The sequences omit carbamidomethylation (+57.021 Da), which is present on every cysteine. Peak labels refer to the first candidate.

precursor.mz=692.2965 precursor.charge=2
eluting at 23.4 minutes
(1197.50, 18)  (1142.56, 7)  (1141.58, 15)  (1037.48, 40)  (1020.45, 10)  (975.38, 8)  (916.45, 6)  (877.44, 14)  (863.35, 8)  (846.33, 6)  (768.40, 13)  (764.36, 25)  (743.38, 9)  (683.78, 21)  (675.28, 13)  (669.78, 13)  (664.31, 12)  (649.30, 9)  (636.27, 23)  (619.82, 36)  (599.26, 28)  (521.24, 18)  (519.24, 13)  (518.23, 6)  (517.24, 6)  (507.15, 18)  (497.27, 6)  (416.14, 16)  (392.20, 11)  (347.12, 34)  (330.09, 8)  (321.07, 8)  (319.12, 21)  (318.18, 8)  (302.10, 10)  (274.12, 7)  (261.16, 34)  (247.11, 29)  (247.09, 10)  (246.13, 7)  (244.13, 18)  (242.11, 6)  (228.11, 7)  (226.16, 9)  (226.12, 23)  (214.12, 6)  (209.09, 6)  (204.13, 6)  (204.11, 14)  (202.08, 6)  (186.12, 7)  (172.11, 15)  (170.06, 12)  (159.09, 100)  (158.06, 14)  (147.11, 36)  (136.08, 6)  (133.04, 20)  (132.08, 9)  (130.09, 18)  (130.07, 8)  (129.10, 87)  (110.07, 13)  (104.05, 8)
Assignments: imm. M = 104.05 | y1-H2O = 129.10 | y1-NH3 = 130.09 | imm. C(cam) = 133.04 | y1 = 147.11 | imm. W = 159.09 | y2-NH3 = 244.13 | int(CI-CO) = 246.13 | y2 = 261.16 | int(CI) = 274.12 | a2 = 319.12 | int(CC) = 321.07 | b2 = 347.12 | y3 = 392.20 | b3 = 507.15 | int(CIKD) = 517.24 | y8²⁺ = 519.24 | y4 = 521.24 | y9²⁺ = 599.26 | y5 = 636.27 | precursor-NH3²⁺ = 683.78 | y6 = 764.36 | b6-NH3 = 846.33 | b6 = 863.35 | y7 = 877.44 | b7-NH3 = 975.38 | y8-NH3 = 1020.45 | y8 = 1037.48 | y9 = 1197.50
First choice: WCCIKDEMNK, probability 99%
Modified residues: only the fixed ones
Chemical formula: C57H90N16O18S3
Explained intensity: 63%
Bond coverage: 9 of 9
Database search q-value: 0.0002
Measured neutral mass: 1382.578 Da
Order not shown by the fragments: none

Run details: The sample is from Actinia fragacea. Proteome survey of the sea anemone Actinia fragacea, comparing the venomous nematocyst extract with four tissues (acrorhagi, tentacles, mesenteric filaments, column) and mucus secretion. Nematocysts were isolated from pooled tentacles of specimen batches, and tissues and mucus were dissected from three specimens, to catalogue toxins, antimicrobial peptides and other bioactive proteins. Conditions of this sample: extract: SDT buffer protein extract, trypsin digest. Proteolytic enzyme: trypsin. The instrument was Q Exactive HF, and the fragmentation method was HCD.